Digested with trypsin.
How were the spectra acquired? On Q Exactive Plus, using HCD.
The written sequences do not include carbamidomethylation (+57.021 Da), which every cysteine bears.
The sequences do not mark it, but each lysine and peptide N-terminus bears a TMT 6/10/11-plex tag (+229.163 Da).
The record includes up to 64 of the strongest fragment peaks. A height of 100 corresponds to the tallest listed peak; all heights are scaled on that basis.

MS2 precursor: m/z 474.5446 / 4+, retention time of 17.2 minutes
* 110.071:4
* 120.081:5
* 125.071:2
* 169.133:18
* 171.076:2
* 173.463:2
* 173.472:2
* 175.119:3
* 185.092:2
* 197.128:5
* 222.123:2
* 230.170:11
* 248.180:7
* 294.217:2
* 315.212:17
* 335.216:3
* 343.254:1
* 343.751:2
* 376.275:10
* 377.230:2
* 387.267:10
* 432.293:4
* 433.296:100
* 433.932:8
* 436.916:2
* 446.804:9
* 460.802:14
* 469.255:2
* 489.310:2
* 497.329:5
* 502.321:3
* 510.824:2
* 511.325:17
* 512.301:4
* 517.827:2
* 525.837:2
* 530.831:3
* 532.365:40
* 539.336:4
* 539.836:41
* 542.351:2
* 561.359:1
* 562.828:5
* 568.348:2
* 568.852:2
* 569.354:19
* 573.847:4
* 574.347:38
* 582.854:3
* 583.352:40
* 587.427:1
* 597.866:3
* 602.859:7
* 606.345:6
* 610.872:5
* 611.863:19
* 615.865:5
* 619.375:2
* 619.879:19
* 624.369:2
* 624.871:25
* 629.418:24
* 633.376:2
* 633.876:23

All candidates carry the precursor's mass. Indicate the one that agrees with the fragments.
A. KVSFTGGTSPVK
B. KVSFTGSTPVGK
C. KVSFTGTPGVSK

Choice B, KVSFTGSTPVGK. Series b and y, matched ions: 9 for A, 14 for B and 8 for C.

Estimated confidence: 99%
Ions assigned: 120.081 imm(F) | 169.133 internal PV-CO | 197.128 internal PV | 230.170 whole tag | 294.217 b1 2+ | 315.212 y4 2+ | 343.751 b2 2+ | 376.275 y1 | 387.267 b3 2+ | 433.296 y2 | 460.802 b4 2+ | 502.321 b5-H2O 2+ | 511.325 b5 2+ | 530.831 b6-H2O 2+ | 532.365 y3 | 539.836 b6 2+ | 574.347 b7-H2O 2+ | 583.352 b7 2+ | 587.427 b1 | 624.871 b8-H2O 2+ | 629.418 y4 | 633.876 b8 2+